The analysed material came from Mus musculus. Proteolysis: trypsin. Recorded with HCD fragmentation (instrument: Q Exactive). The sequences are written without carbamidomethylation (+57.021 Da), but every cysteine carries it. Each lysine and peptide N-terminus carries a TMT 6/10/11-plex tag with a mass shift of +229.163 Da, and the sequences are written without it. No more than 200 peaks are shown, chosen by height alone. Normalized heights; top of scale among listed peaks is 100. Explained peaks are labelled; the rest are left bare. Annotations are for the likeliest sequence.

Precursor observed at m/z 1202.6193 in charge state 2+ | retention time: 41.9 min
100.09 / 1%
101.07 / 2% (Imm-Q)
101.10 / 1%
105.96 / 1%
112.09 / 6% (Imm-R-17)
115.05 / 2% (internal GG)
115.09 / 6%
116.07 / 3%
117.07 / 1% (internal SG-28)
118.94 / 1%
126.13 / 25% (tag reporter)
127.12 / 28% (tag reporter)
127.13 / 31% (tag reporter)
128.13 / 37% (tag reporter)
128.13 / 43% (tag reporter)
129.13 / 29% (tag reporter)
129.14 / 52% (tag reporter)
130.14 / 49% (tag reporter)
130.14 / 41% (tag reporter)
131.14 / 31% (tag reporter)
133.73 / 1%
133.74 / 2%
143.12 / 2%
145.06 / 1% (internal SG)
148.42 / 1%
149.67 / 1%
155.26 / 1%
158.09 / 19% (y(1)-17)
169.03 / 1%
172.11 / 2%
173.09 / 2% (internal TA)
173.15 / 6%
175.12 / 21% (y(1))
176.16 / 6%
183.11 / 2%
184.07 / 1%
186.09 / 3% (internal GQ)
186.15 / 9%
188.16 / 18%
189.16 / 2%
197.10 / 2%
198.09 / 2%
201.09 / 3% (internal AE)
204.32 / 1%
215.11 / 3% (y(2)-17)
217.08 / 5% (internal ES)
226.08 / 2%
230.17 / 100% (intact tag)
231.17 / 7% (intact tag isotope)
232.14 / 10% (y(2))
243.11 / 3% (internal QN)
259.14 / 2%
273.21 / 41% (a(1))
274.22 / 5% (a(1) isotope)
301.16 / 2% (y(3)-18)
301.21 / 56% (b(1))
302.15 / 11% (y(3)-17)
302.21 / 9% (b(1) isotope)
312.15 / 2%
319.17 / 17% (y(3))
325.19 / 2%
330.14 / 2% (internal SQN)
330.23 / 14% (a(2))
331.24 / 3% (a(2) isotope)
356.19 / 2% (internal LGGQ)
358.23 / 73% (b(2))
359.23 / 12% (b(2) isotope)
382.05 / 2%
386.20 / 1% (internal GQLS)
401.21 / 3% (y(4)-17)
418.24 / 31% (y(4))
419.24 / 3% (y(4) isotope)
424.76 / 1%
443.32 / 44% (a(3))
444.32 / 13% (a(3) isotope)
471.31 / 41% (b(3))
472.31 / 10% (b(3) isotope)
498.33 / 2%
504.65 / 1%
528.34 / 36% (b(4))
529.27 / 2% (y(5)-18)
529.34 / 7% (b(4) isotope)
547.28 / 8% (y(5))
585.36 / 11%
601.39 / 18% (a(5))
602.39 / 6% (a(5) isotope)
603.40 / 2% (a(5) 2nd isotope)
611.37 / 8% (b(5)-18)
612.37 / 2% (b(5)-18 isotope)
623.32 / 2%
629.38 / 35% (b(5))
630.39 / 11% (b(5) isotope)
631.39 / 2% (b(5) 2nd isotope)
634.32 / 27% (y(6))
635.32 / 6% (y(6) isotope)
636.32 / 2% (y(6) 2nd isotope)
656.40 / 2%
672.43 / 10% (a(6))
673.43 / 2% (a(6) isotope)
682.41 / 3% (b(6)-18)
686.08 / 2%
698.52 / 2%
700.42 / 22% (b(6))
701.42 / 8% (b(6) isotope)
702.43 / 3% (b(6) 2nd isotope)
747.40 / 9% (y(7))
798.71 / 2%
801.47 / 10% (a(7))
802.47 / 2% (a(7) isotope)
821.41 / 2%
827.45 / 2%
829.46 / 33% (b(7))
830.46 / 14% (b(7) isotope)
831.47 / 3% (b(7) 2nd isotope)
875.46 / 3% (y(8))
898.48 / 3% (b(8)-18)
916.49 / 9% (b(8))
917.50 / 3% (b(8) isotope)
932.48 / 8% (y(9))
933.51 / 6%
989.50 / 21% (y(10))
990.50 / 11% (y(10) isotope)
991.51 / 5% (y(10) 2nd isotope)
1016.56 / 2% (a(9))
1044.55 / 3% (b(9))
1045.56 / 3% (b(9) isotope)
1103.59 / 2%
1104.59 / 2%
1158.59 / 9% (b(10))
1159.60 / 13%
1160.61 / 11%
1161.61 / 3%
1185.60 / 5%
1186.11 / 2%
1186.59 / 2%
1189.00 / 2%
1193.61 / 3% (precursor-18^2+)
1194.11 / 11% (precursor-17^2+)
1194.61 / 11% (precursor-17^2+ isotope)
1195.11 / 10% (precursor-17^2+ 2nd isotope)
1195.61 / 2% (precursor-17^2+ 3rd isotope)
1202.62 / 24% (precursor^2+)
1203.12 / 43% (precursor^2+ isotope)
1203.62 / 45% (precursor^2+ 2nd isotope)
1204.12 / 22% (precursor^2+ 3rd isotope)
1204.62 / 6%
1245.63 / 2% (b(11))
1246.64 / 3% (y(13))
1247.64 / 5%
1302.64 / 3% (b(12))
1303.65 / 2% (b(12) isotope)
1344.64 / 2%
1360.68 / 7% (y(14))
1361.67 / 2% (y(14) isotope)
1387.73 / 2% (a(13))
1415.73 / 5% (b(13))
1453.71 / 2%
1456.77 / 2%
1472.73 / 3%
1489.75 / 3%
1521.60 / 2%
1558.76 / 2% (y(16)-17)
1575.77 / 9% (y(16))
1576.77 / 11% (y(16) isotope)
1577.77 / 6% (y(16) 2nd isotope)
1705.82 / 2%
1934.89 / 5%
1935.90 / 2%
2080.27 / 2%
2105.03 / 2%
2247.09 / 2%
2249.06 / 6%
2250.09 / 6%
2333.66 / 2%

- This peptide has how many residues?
  Residue count: 23.

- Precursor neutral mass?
  Computed: 2403.224 Da. Method: (m/z − 1.00728) × 2.

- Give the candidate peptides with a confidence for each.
  - AGLGTAESQNSGLGGQLSEVSGR (0.99)